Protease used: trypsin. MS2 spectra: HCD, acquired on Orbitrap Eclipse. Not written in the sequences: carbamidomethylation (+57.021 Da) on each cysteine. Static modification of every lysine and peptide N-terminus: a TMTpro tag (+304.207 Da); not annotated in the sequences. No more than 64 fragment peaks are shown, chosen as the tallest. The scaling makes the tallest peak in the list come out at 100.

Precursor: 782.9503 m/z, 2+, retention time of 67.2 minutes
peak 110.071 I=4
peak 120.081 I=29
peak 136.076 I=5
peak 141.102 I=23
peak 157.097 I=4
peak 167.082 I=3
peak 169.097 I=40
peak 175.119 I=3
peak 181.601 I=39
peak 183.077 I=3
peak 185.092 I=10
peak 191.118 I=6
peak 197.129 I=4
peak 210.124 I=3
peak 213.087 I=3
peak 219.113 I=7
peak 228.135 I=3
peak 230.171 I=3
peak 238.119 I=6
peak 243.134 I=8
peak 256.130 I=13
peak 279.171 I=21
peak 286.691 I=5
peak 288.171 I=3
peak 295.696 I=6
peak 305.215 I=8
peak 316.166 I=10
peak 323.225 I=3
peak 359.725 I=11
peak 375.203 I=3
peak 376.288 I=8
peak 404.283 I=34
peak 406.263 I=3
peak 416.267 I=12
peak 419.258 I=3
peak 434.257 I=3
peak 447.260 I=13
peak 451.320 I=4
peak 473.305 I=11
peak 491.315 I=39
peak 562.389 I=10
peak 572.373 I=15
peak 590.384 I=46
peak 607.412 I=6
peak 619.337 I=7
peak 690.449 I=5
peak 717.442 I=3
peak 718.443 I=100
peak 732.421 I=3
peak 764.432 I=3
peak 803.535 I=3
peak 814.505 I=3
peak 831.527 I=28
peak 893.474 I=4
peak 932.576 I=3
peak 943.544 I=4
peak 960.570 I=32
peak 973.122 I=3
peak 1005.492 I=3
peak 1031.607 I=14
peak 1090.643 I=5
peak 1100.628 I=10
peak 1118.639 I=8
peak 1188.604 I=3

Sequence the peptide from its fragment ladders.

Precursor m/z 782.9503, charge 2+, neutral mass 1563.886 Da.

Reading the b ions from the N-terminus, with a proton (1.007) as the start:
b1 404.283: +403.276 = V with the terminal +304.21
b2 491.315: +87.032 = S
b3 590.384: +99.069 = V
b4 718.443: +128.059 = Q
b5 831.527: +113.084 = L/I
b6 960.570: +129.043 = E
b7 1031.607: +71.037 = A
b8 1118.639: +87.032 = S
From the last b ion to the whole peptide (MH+ - H2O): 428.24 = a gap, left open

Result: VSVQLEAS[gap 428.24], incomplete where a mass is shown. Each L may be isoleucine.

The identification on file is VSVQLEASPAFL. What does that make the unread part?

The gap of 428.24 is PAFL, calculated 428.242.
The whole peptide comes to 1563.883 Da, against 1563.886 measured.

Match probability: 99%
Interpreted peaks: 120.081 imm. F | 141.102 PA-CO internal | 157.097 SP-CO internal | 167.082 SP-H2O internal | 169.097 PA internal | 185.092 SP internal | 191.118 AF-CO internal | 219.113 AF internal | 228.135 VQ internal | 238.119 ASP-H2O internal | 243.134 LE internal | 256.130 ASP internal | 279.171 y2 | 305.215 intact tag | 316.166 PAF internal | 376.288 a1 | 404.283 b1 | 447.260 y4 | 473.305 b2-H2O | 491.315 b2 | 562.389 a3 | 572.373 b3-H2O | 590.384 b3 | 690.449 a4 | 718.443 b4 | 803.535 a5 | 814.505 b5-NH3 | 831.527 b5 | 932.576 a6 | 943.544 b6-NH3 | 960.570 b6 | 1031.607 b7 | 1090.643 a8 | 1100.628 b8-H2O | 1118.639 b8